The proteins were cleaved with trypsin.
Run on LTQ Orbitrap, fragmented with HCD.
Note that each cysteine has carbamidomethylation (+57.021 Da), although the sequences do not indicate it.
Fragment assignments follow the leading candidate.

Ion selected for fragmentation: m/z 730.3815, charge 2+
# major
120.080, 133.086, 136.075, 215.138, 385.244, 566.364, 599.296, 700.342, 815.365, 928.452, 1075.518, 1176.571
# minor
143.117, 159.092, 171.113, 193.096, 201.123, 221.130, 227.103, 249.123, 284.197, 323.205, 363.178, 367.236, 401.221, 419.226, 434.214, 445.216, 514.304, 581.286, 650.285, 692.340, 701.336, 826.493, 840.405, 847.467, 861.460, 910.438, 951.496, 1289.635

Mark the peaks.
mz,ion
120.080,immonium F
143.117,a2
171.113,b2
215.138,int. IT
221.130,int. TF-CO
249.123,int. TF
284.197,b3
363.178,int. PGHA
367.236,b4-H2O
385.244,b4
434.214,int. PGHAA
445.216,y4
514.304,b5-H2O
599.296,y6
700.342,y7
815.365,y8
861.460,b8
910.438,y9-H2O
928.452,y9
1075.518,y10
1176.571,y11
1289.635,y12

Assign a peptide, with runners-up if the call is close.
GIITFLDTPGHAAF [firm, 99%]